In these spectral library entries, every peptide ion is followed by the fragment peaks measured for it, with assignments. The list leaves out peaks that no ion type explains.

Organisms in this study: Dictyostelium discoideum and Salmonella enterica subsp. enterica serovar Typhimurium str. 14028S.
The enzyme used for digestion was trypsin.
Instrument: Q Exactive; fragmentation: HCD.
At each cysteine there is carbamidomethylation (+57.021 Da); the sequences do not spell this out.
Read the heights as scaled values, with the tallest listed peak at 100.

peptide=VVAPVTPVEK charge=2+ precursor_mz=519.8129
129.102 , 4 [y1-H2O];
141.102 , 12 [AP-CO internal];
147.112 , 5 [y1];
169.097 , 9 [AP internal];
169.133 , 15 [PV-CO internal];
171.149 , 100 [a2];
197.128 , 13 [PV internal];
199.143 , 95 [b2];
258.144 , 5 [y2-H2O];
268.164 , 3 [VAP internal];
270.180 , 14 [b3];
276.154 , 7 [y2];
298.175 , 10 [PVT internal];
326.170 , 8 [PVE internal];
369.211 , 5 [APVT internal];
376.220 , 7 [y7-H2O 2+];
385.225 , 87 [y7 2+];
420.743 , 10 [y8 2+];
427.216 , 3 [TPVE internal];
454.264 , 3 [y4-H2O];
472.275 , 56 [y4];
494.296 , 3 [PVTPV internal];
555.313 , 3 [y5-H2O];
573.322 , 36 [y5];
623.338 , 5 [PVTPVE internal];
672.390 , 21 [y6];
751.433 , 3 [y7-H2O];
769.442 , 56 [y7];
840.479 , 46 [y8];
939.550 , 3 [y9]
Conf.: 99%